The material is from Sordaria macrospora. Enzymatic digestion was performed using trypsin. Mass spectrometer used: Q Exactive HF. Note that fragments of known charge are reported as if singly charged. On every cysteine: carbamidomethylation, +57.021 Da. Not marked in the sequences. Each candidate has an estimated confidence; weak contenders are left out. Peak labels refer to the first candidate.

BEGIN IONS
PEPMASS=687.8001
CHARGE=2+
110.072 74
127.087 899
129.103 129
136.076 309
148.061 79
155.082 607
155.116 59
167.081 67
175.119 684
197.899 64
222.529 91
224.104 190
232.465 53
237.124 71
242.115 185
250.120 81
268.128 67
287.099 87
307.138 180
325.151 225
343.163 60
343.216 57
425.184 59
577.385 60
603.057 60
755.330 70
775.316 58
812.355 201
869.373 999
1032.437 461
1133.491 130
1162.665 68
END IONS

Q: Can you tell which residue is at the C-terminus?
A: Arginine [R].

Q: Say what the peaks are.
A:
ion	m/z
y1 +R	175.119
y7	755.330
y8 +G	812.355
y9 +G	869.373
y10 +Y	1032.437
y11 +T	1133.491
b2 +GP	155.082
b3 +S	242.115
b4 +T	343.163
b3-H2O	224.104
b4-H2O	325.151
a2	127.087
immonium Y	136.076

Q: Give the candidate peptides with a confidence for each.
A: GPSTYGGGSSYADR
Chance of being right: 0.99

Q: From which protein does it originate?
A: RRM domain-containing protein (SMACR_01892, A0A8S8ZT56), residues 48 to 61.